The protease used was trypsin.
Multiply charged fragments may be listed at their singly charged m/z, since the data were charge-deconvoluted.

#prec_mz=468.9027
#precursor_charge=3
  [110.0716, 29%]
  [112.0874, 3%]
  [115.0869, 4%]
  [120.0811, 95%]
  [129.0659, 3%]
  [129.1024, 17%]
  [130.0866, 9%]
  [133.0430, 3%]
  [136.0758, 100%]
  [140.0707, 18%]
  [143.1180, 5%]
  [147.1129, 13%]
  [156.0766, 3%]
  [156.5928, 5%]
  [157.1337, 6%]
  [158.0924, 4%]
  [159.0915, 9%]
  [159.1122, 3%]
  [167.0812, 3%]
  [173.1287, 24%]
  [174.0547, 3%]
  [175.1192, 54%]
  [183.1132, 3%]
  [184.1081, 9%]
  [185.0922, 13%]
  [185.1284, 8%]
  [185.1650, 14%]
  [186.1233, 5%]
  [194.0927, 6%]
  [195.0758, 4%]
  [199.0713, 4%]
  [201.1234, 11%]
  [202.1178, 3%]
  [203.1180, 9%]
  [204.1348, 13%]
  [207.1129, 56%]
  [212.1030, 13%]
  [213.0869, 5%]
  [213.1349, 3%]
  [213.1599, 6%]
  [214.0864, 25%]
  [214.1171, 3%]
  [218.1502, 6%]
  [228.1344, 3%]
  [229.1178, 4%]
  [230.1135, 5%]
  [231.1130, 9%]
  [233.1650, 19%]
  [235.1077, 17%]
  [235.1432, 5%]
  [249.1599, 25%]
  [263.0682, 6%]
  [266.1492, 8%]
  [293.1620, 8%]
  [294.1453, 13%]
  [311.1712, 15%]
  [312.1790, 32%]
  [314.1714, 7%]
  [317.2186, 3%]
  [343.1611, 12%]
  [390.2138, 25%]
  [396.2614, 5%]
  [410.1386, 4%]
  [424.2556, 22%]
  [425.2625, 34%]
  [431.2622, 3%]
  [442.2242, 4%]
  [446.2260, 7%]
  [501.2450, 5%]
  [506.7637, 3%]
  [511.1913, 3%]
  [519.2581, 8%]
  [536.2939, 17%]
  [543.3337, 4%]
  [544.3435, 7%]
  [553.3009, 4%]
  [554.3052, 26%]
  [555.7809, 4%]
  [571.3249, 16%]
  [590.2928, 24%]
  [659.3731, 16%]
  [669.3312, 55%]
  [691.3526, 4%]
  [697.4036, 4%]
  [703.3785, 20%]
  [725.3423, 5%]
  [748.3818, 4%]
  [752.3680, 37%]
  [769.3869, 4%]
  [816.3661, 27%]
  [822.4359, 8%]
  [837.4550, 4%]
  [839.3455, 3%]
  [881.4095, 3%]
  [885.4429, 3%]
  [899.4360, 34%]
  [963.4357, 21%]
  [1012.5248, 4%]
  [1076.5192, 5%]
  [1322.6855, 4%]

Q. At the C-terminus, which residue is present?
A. That is arginine (R).

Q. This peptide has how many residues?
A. 11 residues.

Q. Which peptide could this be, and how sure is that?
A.
* QTVLFM[Oxidation]DEIHR (prob. 99%)

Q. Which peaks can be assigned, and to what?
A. {"110.0716": "H immonium", "112.0874": "R-NH3 immonium", "120.0811": "F immonium", "156.5928": "y2(2+)", "158.0924": "y1-NH3", "175.1192": "y1", "202.1178": "a2", "212.1030": "b2-H2O", "213.0869": "b2-NH3", "213.1349": "y3(2+)", "230.1135": "b2", "311.1712": "b3-H2O", "312.1790": "y2", "410.1386": "int(FM[Oxidation]D)", "424.2556": "b4-H2O", "425.2625": "y3", "536.2939": "y4-H2O", "554.3052": "y4", "571.3249": "b5-H2O", "669.3312": "y5", "752.3680": "y6-CH4SO", "816.3661": "y6", "899.4360": "y7-CH4SO", "963.4357": "y7", "1012.5248": "y8-CH4SO", "1076.5192": "y8"}

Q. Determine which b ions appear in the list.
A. b2.

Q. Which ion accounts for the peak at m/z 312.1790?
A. At m/z 312.1790 the ion is y2, which denotes the last 2 residues (HR), charge 1+.

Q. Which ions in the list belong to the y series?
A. y1, y2, y3, y4, y5, y6, y7 and y8.